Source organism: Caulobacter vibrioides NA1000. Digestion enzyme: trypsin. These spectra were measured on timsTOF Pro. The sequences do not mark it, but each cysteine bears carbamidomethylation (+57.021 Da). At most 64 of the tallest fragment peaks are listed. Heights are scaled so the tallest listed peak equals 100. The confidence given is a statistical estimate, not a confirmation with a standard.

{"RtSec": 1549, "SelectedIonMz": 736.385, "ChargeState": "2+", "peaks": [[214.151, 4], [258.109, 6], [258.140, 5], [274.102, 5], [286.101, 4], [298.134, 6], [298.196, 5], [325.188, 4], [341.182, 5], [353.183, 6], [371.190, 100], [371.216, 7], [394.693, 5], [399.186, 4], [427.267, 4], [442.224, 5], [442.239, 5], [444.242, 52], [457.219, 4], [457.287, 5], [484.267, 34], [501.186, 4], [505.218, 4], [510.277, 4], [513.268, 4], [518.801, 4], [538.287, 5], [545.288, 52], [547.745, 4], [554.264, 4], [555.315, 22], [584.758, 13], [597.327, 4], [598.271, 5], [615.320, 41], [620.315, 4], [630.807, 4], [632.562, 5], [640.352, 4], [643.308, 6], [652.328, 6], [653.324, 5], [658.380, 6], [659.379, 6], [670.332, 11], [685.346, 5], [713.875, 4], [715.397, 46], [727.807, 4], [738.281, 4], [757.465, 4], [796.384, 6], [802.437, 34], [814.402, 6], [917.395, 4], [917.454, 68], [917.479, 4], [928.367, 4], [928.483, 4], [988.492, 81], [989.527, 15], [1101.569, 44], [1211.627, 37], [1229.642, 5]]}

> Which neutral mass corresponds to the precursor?
Evaluating 2 × (m/z − 1.00728) gives 1470.755 Da.

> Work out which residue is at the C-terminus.
That is lysine (K).

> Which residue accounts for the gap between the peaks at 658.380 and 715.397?
Gap of 57.017 observed, consistent with residue mass 57.021 for glycine (G).

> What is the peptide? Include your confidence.
1. LEQIADSGITPAEK - 99%

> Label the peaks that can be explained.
[(258.109, "internal-EQ"), (258.140, "y(2)-H2O"), (274.102, "internal-ADS"), (353.183, "b(3)-H2O"), (371.190, "b(3)"), (399.186, "internal-TPAE"), (444.242, "y(4)"), (484.267, "b(4)"), (538.287, "b(5)-NH3"), (545.288, "y(5)"), (555.315, "b(5)"), (615.320, "y(12)++"), (652.328, "b(6)-H2O"), (653.324, "b(6)-NH3"), (658.380, "y(6)"), (670.332, "b(6)"), (715.397, "y(7)"), (796.384, "b(8)-H2O"), (802.437, "y(8)"), (814.402, "b(8)"), (917.454, "y(9)"), (988.492, "y(10)"), (1101.569, "y(11)"), (1211.627, "y(12)-H2O"), (1229.642, "y(12)")]